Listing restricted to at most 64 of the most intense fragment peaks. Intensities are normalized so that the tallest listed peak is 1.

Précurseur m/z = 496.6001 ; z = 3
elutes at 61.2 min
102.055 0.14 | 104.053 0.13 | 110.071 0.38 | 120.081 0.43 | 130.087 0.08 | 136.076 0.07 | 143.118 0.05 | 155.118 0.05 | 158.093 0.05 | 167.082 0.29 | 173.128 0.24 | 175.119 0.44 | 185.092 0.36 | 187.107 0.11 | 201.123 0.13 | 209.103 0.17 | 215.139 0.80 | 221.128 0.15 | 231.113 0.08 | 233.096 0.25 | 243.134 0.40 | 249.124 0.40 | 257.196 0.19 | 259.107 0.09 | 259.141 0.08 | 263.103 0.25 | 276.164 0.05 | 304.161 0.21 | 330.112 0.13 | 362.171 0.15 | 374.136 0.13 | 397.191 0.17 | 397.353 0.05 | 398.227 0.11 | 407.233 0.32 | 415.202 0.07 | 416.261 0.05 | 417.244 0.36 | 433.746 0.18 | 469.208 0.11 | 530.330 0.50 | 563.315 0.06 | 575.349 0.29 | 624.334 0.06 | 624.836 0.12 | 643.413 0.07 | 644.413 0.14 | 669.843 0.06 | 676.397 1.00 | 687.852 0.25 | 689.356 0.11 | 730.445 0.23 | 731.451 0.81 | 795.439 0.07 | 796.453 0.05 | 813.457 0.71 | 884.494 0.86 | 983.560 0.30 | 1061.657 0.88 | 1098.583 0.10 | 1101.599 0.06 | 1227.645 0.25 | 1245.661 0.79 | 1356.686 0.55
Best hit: IEFDVAHTSVLTR
Confidence: 0.65
Competing matches: LEFDVAHTSVLTR [0.30]
Precursor neutral mass: 1486.778 Da
Explained peaks (first sequence): immonium E 102.055, immonium H 110.071, immonium F 120.081, y1-NH3 158.093, y1 175.119, int. SV 187.107, int. AH 209.103, a2 215.139, b2 243.134, y2-NH3 259.141, int. FD 263.103, y2 276.164, int. FDV 362.171, y7-H2O++ 398.227, y7++ 407.233, y8-H2O++ 433.746, y5 575.349, y6 676.397, y12++ 687.852, y7-H2O 795.439, y7 813.457, y8 884.494, y9 983.560, y10 1098.583, y11-H2O 1227.645, y11 1245.661, y12-H2O 1356.686
Looks chimeric with: EMSILLER [z=2] - y2 304.161, y3 417.244, y4 530.330, y5 643.413, y6 730.445

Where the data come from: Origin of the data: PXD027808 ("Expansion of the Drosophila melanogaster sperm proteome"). Sampled organism(s): Drosophila melanogaster. Sample details: strain: w1118; material: sperm from seminal vesicles; time: 7 days old; medium: cornmeal medium. Protease used: trypsin. Note that the instrument was Q Exactive.